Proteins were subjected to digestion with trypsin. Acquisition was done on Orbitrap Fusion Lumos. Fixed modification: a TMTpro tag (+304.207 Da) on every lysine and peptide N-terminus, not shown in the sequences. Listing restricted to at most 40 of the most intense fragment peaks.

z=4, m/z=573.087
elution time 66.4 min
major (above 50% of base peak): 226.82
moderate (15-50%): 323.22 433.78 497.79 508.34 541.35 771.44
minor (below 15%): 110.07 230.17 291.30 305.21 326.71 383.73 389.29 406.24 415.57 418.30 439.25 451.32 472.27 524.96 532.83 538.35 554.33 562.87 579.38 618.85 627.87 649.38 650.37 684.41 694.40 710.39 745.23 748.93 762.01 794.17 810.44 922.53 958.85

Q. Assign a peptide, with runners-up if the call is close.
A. EKPTW[+3.9949]LEVDAGK
Conf.: good, 90%
Competing matches: -

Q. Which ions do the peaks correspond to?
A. 433.78 (b2^2), 508.34 (y2), 451.32 (y1), 627.87 (b5^2), 694.40 (y4), 748.93 (b7^2), 684.41 (b6^2), 532.83 (b4^2), 305.21 (whole tag), 579.38 (y3)